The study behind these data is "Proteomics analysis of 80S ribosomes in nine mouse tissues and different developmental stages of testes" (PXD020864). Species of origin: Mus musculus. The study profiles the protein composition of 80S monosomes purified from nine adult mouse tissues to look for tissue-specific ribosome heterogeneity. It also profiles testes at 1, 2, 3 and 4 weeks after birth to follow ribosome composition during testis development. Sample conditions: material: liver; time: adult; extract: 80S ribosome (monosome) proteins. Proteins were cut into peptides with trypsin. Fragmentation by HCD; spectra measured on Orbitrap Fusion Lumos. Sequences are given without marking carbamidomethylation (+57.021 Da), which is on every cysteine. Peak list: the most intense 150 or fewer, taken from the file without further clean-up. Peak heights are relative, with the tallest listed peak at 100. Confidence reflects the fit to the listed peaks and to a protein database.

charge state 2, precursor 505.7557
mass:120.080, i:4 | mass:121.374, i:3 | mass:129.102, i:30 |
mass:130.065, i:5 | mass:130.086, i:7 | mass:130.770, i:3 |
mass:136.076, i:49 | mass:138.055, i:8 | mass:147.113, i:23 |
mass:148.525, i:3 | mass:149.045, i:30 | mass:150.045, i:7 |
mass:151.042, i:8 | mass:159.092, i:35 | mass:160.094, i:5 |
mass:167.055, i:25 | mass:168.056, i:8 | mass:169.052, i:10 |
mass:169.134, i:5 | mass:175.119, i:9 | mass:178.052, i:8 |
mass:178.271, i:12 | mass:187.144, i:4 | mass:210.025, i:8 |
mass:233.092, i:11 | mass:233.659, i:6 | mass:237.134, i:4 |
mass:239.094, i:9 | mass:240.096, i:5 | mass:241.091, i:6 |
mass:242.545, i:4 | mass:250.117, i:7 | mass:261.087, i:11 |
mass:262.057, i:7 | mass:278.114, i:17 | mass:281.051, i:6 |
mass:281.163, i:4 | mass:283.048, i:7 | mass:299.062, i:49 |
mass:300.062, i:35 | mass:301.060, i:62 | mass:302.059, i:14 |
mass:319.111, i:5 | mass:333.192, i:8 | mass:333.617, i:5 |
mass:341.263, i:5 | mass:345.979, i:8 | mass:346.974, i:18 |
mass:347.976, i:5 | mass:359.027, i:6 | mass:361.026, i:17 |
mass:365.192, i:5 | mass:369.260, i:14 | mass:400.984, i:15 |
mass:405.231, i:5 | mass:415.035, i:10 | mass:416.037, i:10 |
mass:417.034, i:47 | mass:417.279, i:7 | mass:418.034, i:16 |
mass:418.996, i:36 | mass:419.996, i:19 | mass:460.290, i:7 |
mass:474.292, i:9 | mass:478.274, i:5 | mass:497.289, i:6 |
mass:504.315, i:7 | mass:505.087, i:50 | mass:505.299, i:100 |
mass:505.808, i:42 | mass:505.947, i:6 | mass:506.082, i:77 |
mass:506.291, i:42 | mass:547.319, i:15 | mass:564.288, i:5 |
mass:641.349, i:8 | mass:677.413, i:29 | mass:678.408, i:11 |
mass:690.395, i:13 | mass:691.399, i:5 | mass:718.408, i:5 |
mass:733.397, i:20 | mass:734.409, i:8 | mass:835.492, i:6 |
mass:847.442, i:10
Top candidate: YNWSAK(carb)AK
Confidence: strong, 90%
Mods: carbamylation on K6 | Monoisotopic mass: 1009.4981 Da | Precursor error: -1.3 ppm | Explained intensity: 18% | Bond coverage: 5 of 7 | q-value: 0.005 | Source protein: Large ribosomal subunit protein eL37 (Rpl37, Q9D823) | Species: Mus musculus | Order not fixed by the main ion series: A5-A7
Marked peaks: 147.113 [y1+], 460.290 [y4+], 547.319 [y5+], 733.397 [y6+], 847.442 [y7+], 278.114 [b2+], 129.102 [y1-H2O+], 130.086 [y1-NH3+], 261.087 [b2-NH3+], 250.117 [a2+], 136.076 [immonium Y], 159.092 [immonium W], 160.094 [immonium W M+1]